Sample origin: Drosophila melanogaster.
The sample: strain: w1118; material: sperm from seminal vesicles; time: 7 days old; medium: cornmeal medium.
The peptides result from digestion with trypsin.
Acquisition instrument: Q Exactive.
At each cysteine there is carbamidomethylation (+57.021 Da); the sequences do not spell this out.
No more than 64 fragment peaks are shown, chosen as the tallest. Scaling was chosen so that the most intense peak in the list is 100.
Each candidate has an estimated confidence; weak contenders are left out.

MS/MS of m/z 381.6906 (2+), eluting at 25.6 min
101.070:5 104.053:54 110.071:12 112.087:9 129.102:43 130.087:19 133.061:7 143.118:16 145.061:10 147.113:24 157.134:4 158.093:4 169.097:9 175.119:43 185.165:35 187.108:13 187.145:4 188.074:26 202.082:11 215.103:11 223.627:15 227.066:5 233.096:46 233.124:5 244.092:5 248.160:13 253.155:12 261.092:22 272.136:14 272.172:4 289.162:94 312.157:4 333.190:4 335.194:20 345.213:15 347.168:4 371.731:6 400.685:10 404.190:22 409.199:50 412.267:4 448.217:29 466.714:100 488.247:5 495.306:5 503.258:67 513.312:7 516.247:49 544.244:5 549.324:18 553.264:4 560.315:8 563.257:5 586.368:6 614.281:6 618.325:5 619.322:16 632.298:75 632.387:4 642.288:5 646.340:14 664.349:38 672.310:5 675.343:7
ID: SGGLTGDR
Match probability: 90%
Error: -0.2 ppm; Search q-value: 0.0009; Source protein: Cytosol aminopeptidase (loopin-1, Q7K2S9); Residues: 427-434; Organism: Drosophila melanogaster; Precursor neutral mass: 761.367 Da
Annotation: 112.087 [immonium R-NH3], 145.061 [b2], 158.093 [y1-NH3], 175.119 [y1], 202.082 [b3], 272.136 [y2-H2O], 347.168 [y3], 448.217 [y4], 618.325 [y6], 675.343 [y7]